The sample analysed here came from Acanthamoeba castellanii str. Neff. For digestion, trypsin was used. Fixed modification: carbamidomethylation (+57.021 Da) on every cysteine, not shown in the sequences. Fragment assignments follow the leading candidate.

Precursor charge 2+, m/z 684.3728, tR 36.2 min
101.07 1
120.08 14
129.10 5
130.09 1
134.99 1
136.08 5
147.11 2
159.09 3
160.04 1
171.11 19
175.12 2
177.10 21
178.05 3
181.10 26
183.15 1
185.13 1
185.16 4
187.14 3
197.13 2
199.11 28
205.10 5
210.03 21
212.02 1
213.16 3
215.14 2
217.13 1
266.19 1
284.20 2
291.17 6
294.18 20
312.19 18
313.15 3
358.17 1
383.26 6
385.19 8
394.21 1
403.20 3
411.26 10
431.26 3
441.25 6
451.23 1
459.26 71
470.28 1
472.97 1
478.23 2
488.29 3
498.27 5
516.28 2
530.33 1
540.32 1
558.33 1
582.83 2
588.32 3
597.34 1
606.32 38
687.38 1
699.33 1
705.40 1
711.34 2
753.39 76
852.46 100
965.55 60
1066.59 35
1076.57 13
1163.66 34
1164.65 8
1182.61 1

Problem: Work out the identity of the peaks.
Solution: 147.11 is y1 +K; 291.17 is y3 +GS; 459.26 is y5 +PA; 606.32 is y6 +F; 753.39 is y7 +F; 852.46 is y8 +V; 965.55 is y9 +I; 1066.59 is y10 +T; 205.10 is b2 +GF; 403.20 is b4 +PT; 516.28 is b5 +I; 129.10 is y1-H2O; 130.09 is y1-NH3; 441.25 is y5-H2O; 588.32 is y6-H2O; 385.19 is b4-H2O; 498.27 is b5-H2O; 597.34 is b6-H2O; 177.10 is a2; 488.29 is a5; 171.11 is internal-PT-CO; 181.10 is internal-PT-H2O; 185.16 is internal-IV-CO; 187.14 is internal-TI-CO; 197.13 is internal-TI-H2O; 199.11 is internal-PT; 213.16 is internal-IV; 215.14 is internal-TI; 294.18 is internal-PTI-H2O; 312.19 is internal-PTI; 313.15 is internal-PAGS; 394.21 is internal-VFF; 411.26 is internal-PTIV; 558.33 is internal-PTIVF; 705.40 is internal-PTIVFF; 120.08 is imm F

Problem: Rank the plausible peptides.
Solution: GFPTIVFFPAGSK, probability 99%

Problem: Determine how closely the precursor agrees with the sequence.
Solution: By calculation the m/z is 684.3715, which means an error of +1.8 ppm.

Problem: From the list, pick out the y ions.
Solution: y1, y3, y5, y6, y7, y8, y9 and y10.

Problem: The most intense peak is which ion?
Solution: At m/z 852.46 the ion is y8, which denotes the last 8 residues (VFFPAGSK), charge 1+.